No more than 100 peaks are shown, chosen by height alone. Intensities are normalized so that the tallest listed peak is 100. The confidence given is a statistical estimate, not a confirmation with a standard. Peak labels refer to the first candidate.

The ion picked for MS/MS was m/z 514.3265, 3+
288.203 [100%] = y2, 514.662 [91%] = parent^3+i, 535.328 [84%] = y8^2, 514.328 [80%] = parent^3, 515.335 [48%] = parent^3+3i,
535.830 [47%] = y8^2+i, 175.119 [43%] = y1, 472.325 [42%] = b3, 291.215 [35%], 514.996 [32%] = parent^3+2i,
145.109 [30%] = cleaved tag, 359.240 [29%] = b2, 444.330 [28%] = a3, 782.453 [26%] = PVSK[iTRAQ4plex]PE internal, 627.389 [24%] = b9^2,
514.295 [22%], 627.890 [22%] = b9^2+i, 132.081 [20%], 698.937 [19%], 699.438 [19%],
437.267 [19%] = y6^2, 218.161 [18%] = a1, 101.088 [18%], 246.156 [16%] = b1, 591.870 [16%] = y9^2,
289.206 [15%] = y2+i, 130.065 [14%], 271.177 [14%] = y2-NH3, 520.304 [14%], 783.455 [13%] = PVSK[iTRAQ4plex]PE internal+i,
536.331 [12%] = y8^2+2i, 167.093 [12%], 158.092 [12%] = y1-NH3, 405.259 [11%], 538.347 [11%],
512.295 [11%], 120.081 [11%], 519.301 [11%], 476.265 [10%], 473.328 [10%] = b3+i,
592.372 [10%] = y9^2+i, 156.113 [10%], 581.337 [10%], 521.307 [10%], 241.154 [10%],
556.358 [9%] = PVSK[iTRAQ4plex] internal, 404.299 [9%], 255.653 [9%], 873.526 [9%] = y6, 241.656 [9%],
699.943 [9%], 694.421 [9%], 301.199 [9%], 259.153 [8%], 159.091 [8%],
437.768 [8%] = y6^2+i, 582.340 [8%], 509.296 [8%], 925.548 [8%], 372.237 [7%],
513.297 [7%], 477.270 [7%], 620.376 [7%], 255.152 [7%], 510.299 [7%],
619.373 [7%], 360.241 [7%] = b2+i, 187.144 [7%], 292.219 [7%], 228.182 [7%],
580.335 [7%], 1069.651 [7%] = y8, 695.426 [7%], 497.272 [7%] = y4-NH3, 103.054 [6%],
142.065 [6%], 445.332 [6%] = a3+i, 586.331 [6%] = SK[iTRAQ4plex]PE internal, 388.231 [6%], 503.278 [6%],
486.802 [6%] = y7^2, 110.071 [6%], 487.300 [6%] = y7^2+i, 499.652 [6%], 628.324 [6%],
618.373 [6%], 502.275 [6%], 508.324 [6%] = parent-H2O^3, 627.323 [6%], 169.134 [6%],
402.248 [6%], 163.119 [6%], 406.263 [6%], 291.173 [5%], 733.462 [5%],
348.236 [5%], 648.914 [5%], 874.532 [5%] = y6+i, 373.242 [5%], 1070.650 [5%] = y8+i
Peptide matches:
1. [iTRAQ4plex]-TLLPVSK[iTRAQ4plex]PEIR | 99%
Mods: an iTRAQ 4-plex tag on the N-terminus and an iTRAQ 4-plex tag on K7 | Formula: C65[13C]6H125N17[15N]2O18 | Mass error: -1.0 ppm | Matched intensity: 63% | Bond coverage: 7 of 10 | Source protein: Complement C5 (C5, P01031) | Location: 756-766 | Order not shown by the fragments: S6-E9

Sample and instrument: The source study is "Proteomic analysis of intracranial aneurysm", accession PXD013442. Origin (species): Homo sapiens. The sample: material: brain vessel tissue; groups in itraq mix: control and three intracranial aneurysm subgroups (pooled). The digest was prepared with trypsin. Recorded with HCD fragmentation (instrument: LTQ Orbitrap).